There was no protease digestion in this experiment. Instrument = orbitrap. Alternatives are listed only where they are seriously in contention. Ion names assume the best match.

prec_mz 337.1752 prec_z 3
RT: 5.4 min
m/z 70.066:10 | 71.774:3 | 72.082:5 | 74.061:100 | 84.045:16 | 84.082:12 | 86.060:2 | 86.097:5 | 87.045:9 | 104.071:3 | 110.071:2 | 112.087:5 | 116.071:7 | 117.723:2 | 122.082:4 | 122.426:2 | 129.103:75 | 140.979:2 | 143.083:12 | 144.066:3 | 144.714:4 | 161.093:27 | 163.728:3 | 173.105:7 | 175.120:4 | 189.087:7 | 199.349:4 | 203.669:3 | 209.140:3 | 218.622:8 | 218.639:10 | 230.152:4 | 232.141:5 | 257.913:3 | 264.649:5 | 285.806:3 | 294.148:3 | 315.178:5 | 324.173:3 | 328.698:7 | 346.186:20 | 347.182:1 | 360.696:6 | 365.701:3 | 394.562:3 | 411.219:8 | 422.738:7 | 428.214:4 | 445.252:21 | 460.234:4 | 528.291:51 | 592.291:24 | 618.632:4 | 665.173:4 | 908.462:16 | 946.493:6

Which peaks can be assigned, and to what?
immonium V (72.082) | a1 (74.061) | immonium K-NH3 (84.082) | immonium R-NH3 (112.087) | a2 (161.093) | y1 (175.120) | b2 (189.087) | internal-TK (230.152) | y2 (232.141) | y6-CH4SO 2+ (328.698) | y3 (346.186) | y6 2+ (360.696) | y7 2+ (411.219) | y4 (445.252) | y5-CH4SO (528.291) | y5 (592.291) | y8 (908.462)

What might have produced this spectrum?
TSTKM(ox)VNGR
Assignment confidence: firm

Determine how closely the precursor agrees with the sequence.
From the calculated m/z, 337.1747, an error of +1.5 ppm follows.